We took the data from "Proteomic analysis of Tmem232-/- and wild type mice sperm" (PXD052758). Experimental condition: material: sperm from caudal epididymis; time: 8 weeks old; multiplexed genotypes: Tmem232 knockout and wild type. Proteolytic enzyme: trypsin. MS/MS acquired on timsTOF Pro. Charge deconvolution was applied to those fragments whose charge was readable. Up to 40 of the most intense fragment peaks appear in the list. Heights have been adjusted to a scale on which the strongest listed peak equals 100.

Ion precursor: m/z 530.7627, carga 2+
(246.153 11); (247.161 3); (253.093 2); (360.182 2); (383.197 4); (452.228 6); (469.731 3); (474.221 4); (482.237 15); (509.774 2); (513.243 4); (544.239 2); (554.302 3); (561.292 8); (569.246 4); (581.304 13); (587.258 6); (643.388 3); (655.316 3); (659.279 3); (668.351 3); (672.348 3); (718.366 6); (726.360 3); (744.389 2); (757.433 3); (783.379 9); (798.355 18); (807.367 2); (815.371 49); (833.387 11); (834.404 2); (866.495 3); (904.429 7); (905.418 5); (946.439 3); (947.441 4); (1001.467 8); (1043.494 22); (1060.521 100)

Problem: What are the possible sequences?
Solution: RPMDSLDAR 98%

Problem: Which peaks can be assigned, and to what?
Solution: y2 246.15, int PMDSL 544.24, y5 561.29, b5-H2O 569.25, b5 587.26, b7-NH3 798.36, y7 807.37, b7 815.37, y8 904.43, p 1060.52